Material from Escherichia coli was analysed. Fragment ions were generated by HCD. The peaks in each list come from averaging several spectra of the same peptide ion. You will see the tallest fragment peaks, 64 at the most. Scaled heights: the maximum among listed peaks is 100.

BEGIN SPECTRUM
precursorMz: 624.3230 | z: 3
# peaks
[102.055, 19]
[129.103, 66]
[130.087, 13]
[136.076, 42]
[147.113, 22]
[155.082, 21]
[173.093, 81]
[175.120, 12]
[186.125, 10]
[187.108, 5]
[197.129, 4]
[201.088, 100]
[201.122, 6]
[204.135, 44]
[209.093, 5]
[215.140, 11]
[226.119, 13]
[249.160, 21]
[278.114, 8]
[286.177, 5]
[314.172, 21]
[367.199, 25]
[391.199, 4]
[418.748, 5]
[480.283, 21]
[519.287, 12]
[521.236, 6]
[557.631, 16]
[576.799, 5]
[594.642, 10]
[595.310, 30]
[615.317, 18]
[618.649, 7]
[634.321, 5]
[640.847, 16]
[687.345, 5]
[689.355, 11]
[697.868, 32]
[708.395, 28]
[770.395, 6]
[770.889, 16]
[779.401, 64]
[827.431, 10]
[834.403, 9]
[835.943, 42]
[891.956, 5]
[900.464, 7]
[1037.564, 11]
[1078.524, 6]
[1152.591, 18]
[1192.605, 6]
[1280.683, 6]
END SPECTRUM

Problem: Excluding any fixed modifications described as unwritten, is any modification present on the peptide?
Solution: None.

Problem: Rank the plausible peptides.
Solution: AEIYNKDSNKLDLYGK
Conf.: 99%

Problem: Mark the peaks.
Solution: 102.055 [E immonium] | 129.103 [y1-H2O] | 130.087 [y1-NH3] | 136.076 [Y immonium] | 147.113 [y1] | 173.093 [a2] | 186.125 [y2-H2O] | 187.108 [y2-NH3] | 201.088 [b2] | 204.135 [y2] | 278.114 [internal YN] | 286.177 [a3] | 314.172 [b3] | 367.199 [y3] | 391.199 [internal IYN] | 418.748 [y7^2+] | 480.283 [y4] | 519.287 [y9^2+] | 521.236 [internal YNKD] | 557.631 [y14^3+] | 576.799 [y10^2+] | 595.310 [y5] | 618.649 [precursor-NH3^3+] | 640.847 [y11^2+] | 687.345 [b12-H2O^2+] | 689.355 [y12-NH3^2+] | 697.868 [y12^2+] | 708.395 [y6] | 770.395 [y13-H2O^2+] | 770.889 [y13-NH3^2+] | 779.401 [y13^2+] | 827.431 [y14-NH3^2+] | 834.403 [b7] | 835.943 [y14^2+] | 891.956 [y15-NH3^2+] | 900.464 [y15^2+] | 1037.564 [y9] | 1152.591 [y10] | 1280.683 [y11]